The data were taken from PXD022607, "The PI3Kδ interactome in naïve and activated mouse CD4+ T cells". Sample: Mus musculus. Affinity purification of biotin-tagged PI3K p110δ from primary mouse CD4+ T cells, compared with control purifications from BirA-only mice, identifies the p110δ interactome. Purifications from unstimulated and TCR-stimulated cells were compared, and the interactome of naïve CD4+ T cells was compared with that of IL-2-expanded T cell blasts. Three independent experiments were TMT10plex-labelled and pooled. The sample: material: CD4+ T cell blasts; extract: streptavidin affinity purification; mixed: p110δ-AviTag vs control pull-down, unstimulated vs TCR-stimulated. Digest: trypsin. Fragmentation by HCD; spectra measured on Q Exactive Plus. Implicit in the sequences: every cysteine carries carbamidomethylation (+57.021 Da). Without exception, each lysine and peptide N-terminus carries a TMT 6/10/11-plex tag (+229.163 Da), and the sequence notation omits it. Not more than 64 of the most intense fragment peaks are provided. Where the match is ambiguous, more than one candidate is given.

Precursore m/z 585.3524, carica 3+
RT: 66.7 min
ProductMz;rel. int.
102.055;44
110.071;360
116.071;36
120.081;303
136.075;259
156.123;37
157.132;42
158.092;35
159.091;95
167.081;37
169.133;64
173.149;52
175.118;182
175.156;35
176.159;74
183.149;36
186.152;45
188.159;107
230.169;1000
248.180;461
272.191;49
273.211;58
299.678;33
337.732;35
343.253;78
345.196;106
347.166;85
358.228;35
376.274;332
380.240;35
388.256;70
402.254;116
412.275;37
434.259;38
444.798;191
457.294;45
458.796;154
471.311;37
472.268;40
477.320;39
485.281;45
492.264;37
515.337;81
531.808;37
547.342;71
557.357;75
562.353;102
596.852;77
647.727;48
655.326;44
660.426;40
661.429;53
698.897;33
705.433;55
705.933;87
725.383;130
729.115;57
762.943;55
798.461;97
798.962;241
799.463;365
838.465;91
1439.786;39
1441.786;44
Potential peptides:
* DKTIIM(+31.99)WK, probability 90%
Modifications: dioxidation on M6 | Calculated monoisotopic mass: 1753.0417 Da | Precursor error: -3.6 ppm | Intensity explained: 35% | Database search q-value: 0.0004 | Protein's organism: Mus musculus | Observed mass: 1753.035 Da
Marked peaks:
intact tag 230.169
y1 376.274
b4++ 458.796
y3 725.383
b3++ 402.254
b1 345.196
y2 562.353
imm. W 159.091
y4 838.465
y7++ iso1 705.933
b5++ 515.337
b6++ 596.852
y7++ 705.433